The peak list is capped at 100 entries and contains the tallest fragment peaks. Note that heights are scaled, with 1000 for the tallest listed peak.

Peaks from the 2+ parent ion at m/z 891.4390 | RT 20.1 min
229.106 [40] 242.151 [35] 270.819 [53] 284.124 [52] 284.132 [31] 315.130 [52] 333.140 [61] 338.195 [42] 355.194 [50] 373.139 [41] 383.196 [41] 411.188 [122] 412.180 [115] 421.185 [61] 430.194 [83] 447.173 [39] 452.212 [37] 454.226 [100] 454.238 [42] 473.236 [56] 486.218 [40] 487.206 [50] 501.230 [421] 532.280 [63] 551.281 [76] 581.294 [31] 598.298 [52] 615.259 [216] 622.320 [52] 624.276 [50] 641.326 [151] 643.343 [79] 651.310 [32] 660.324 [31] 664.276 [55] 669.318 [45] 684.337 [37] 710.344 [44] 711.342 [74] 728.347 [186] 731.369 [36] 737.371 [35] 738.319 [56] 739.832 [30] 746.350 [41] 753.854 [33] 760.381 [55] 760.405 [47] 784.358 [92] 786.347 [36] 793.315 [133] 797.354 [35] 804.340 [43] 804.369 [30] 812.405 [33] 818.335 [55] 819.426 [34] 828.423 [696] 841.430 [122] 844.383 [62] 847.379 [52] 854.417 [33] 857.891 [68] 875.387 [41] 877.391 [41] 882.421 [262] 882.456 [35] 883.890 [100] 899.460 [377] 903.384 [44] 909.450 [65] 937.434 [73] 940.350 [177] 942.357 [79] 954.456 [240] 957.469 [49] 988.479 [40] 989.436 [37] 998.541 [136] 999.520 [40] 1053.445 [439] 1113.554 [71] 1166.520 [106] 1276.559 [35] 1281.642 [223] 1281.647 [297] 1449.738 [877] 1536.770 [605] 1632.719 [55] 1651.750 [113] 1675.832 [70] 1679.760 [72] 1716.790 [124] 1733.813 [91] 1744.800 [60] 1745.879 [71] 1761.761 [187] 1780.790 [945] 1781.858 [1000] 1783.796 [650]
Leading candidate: [Carbamidomethyl]-STSPAPADVAPAQEDLR
Match confidence: more likely than not, 70%
Marked peaks:
| m/z | ion |
|---|---|
| 532.28 | y4+ |
| 660.32 | y5+ |
| 731.37 | y6+ |
| 828.42 | y7+ |
| 899.46 | y8+ |
| 998.54 | y9+ |
| 1113.55 | y10+ |
| 1281.64 | y12+ |
| 641.33 | y12++ |
| 1449.74 | y14+ |
| 1536.77 | y15+ |
| 333.14 | b3+ |
| 430.19 | b4+ |
| 501.23 | b5+ |
| 669.32 | b7+ |
| 784.36 | b8+ |
| 954.46 | b10+ |
| 760.38 | y15-NH3++ |
| 315.13 | b3-H2O+ |
| 412.18 | b4-H2O+ |
| 651.31 | b7-H2O+ |
| 473.24 | a5+ |
| 882.42 | precursor-H2O++ |
| 284.12 | internal PAD |
| 373.14 | internal QED |
| 383.20 | internal PADV |
| 452.21 | internal PAPAD |
| 486.22 | internal QEDL |
| 551.28 | internal PAPADV |

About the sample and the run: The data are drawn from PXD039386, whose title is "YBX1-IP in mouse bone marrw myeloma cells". The sample originates from Mus musculus. Recorded for this sample: material: bone marrow myeloma cells; treatment: immunoprecipitation with anti-YBX1 antibody; extract: YBX1 immunoprecipitate, in-gel trypsin digest. Proteins were digested with trypsin. Setup: Q Exactive HF, CID.